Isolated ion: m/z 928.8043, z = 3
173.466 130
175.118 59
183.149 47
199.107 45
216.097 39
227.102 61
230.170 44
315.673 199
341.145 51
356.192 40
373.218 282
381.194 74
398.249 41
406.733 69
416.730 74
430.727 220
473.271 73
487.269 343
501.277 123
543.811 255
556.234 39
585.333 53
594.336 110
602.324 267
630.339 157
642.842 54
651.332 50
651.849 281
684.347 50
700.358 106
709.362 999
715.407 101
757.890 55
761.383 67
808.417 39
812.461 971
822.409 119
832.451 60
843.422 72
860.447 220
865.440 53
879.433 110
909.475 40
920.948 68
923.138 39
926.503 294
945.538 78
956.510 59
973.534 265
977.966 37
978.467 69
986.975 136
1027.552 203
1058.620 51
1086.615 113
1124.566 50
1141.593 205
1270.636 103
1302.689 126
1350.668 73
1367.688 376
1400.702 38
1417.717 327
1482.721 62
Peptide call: [TMT6plex]-REDMVILTDDPENTNPITQPTR
Reliability: 99%
Molecular formula: C114[13C]4H195N32[15N]O42S; Calculated monoisotopic mass: 2783.3963 Da; Error: -1.9 ppm; Intensity explained: 94%; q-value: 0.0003; Source protein: Peptidase C14 caspase domain-containing protein (CTHT_0074520, G0SI51); Location: 155-176; Residues the ladder does not order: R1-D3, P20-T21
Explained peaks: 175.118: y1, 373.218: y3, 501.277: y4, 602.324: y5, 715.407: y6, 812.461: y7, 406.733: y7++, 926.503: y8, 1027.552: y9, 1141.593: y10, 1270.636: y11, 1367.688: y12, 684.347: y12++, 1482.721: y13, 630.339: b3, 315.673: b3++, 761.383: b4, 381.194: b4++, 860.447: b5, 430.727: b5++, 973.534: b6, 487.269: b6++, 1086.615: b7, 543.811: b7++, 594.336: b8++, 1302.689: b9, 651.849: b9++, 1417.717: b10, 709.362: b10++, 757.890: b11++, 822.409: b12++, 879.433: b13++, 986.975: b15++, 356.192: y3-NH3, 909.475: y8-NH3, 1124.566: y10-NH3, 1350.668: y12-NH3, 843.422: b5-NH3, 956.510: b6-NH3, 585.333: b8-H2O++, 642.842: b9-H2O++, 1400.702: b10-NH3, 700.358: b10-H2O++, 920.948: b14-H2O++, 977.966: b15-H2O++, 978.467: b15-NH3++, 832.451: a5, 945.538: a6, 1058.620: a7, 199.107: internal PT, 216.097: internal NT, 227.102: internal PE, 341.145: internal PEN, 556.234: internal PENTN, 230.170: tag ion

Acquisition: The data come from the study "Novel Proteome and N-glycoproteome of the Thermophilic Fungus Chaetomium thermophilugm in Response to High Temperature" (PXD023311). The sample analysed here came from Thermochaetoides thermophila. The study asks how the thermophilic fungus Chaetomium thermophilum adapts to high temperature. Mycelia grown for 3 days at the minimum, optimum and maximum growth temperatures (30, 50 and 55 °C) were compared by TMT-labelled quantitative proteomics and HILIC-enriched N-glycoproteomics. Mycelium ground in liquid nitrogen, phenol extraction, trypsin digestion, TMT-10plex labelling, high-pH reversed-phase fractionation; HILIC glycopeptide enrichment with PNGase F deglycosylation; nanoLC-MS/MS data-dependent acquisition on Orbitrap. Recorded for this sample: strain: CGMCC 3.17990; material: mycelium; medium: CCM medium; time: 3 days growth; temperature: 30, 50 and 55 °C mixed in one TMT set; fraction: 6. Enzymatic digestion was performed using trypsin. Tandem mass spectra were obtained on Q Exactive Plus by means of HCD fragmentation.